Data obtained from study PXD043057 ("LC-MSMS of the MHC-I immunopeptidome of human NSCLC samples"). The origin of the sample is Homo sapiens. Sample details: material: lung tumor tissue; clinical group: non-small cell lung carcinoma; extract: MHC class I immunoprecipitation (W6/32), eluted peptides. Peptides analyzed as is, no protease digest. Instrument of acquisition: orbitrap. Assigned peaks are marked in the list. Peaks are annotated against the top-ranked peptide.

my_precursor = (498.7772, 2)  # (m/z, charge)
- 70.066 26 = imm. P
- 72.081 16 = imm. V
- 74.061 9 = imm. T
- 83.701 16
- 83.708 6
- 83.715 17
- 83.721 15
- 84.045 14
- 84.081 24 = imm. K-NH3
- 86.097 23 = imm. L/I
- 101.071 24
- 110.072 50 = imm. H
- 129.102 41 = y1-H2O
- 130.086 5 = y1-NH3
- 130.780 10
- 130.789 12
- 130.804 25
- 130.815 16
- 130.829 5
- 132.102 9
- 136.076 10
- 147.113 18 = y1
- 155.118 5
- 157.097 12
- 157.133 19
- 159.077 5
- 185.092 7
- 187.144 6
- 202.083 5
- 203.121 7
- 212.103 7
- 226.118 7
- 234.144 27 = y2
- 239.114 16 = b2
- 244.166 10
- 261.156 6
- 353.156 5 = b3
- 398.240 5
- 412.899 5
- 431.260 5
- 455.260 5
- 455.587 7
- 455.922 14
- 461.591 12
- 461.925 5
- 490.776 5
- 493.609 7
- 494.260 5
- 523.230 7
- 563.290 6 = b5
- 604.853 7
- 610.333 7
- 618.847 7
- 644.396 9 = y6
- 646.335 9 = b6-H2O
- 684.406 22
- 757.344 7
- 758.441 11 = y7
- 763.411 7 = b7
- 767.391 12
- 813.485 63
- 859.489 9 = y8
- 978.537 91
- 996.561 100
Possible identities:
#1 HTNPLTVSK (confidence 0.99)
PTMs: none | Theoretical neutral mass: 995.5400 Da | Share of listed intensity explained: 32% | Bond coverage: 6 of 8 | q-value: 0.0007 | Protein: V-type proton ATPase subunit d 2 (ATP6V0D2, Q8N8Y2) | Residues: 61-69 | Protein's organism: Homo sapiens | Precursor neutral mass: 995.540 Da